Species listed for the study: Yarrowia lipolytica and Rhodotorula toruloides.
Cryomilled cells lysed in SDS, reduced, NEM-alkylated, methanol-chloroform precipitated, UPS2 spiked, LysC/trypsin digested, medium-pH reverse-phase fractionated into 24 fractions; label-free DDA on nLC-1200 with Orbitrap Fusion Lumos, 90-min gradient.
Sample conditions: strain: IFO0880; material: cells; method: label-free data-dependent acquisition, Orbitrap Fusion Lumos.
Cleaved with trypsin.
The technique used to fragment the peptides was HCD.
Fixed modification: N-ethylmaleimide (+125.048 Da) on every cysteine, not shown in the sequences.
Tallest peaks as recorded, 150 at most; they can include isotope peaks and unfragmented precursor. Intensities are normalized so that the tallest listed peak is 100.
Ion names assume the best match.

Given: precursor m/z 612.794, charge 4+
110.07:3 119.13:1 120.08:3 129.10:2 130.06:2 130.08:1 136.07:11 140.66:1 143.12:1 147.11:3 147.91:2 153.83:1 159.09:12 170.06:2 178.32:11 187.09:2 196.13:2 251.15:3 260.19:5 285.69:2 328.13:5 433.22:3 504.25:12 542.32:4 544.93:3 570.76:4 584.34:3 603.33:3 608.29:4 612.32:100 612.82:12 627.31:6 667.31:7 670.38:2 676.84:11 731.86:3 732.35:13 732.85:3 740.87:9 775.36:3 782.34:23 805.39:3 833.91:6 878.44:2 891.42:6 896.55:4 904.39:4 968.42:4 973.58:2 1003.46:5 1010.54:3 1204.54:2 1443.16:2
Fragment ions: 110.07 imm H, 120.08 imm F, 129.10 y1-H2O, 130.08 y1-NH3, 136.07 imm Y, 147.11 y1, 159.09 imm W, 251.15 int(LH), 260.19 y2, 433.22 b3, 504.25 b4, 570.76 y10++, 608.29 prec-H2O++++, 627.31 y11++, 667.31 b5, 676.84 y12++, 731.86 y13-H2O++, 732.35 y13-NH3++, 732.85 y13-NH3++ 13C, 740.87 y13++, 782.34 b6, 833.91 y14++, 891.42 y15++, 904.39 y8, 968.42 b7, 1003.46 y9
Top hit: RFEAYDWQVLHVENGNDDLK (99%)
PTMs: none | Bond coverage: 12 of 19 | Observed mass: 2447.147 Da | Order taken from the database: R1-E3, E13-D18